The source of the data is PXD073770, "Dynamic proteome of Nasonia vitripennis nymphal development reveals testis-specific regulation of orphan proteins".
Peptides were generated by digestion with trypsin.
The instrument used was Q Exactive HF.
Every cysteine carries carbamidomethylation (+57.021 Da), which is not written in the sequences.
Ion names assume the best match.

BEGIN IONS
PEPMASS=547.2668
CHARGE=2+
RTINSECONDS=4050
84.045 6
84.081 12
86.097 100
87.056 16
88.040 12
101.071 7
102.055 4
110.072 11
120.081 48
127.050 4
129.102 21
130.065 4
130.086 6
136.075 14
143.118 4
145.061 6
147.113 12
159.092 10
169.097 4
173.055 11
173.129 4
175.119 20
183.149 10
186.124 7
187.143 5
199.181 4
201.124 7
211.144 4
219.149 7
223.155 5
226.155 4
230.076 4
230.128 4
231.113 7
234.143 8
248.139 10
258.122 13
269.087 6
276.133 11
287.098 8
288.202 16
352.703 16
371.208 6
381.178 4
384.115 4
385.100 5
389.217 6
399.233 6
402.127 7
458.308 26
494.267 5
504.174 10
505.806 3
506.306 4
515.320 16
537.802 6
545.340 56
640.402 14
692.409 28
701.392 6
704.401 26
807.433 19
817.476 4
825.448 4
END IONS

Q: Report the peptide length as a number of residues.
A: 10 residues in total.

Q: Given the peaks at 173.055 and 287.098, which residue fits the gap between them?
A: The distance between the peaks is 114.043, which fits the residue mass of asparagine (N), 114.043.

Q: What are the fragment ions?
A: 175.119: y1+ +R, 288.202: y2+ +L, 458.308: y4+ +GL, 545.340: y5+ +S, 692.409: y6+ +F, 807.433: y7+ +D, 173.055: b2+ +DG, 287.098: b3+ +N, 402.127: b4+ +D, 269.087: b3-H2O+, 384.115: b4-H2O+, 385.100: b4-NH3+, 88.040: a1+, 145.061: a2+, 230.076: int ND, 86.097: Imm-L/I, 87.056: Imm-N, 120.081: Imm-F

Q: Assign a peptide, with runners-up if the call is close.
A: DGNDFSGLLR, very high